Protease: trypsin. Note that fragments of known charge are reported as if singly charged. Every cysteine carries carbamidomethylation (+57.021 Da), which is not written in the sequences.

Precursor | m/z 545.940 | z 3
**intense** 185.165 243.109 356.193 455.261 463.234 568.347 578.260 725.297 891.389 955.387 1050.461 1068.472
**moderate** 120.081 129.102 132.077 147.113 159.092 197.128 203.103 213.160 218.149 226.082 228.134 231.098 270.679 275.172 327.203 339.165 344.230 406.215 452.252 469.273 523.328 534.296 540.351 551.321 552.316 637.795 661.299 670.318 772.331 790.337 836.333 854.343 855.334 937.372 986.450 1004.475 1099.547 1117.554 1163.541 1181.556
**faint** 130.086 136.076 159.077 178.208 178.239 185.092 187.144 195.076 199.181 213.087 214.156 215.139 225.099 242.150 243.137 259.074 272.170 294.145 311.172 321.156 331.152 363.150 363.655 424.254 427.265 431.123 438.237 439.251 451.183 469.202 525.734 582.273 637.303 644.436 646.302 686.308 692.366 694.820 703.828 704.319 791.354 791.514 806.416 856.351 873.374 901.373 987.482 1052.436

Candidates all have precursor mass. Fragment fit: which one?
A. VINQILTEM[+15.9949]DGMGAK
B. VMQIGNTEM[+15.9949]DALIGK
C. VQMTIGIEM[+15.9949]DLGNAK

A fits best.

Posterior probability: 0.99
What each peak is: 147.113 = y1 | 218.149 = y2 | 275.172 = y3 | 406.215 = y4 | 463.234 = y5 | 578.260 = y6 | 725.297 = y7 | 363.150 = y7++ | 854.343 = y8 | 955.387 = y9 | 1068.472 = y10 | 1181.556 = y11 | 213.160 = b2 | 327.203 = b3 | 455.261 = b4 | 568.347 = b5 | 129.102 = y1-H2O | 130.086 = y1-NH3 | 661.299 = y7-CH4SO | 331.152 = y7-CH4SO++ | 790.337 = y8-CH4SO | 836.333 = y8-H2O | 891.389 = y9-CH4SO | 937.372 = y9-H2O | 1004.475 = y10-CH4SO | 1050.461 = y10-H2O | 525.734 = y10-H2O++ | 1117.554 = y11-CH4SO | 1163.541 = y11-H2O | 582.273 = y11-H2O++ | 646.302 = y12-H2O++ | 438.237 = b4-NH3 | 551.321 = b5-NH3 | 185.165 = a2 | 427.265 = a4 | 540.351 = a5 | 187.144 = int(LT-CO) | 197.128 = int(LT-H2O) | 203.103 = int(TE-CO) | 213.087 = int(TE-H2O) | 214.156 = int(QI-CO) | 215.139 = int(LT) | 228.134 = int(IN) | 231.098 = int(TE) | 242.150 = int(QI) | 243.109 = int(NQ) | 356.193 = int(INQ)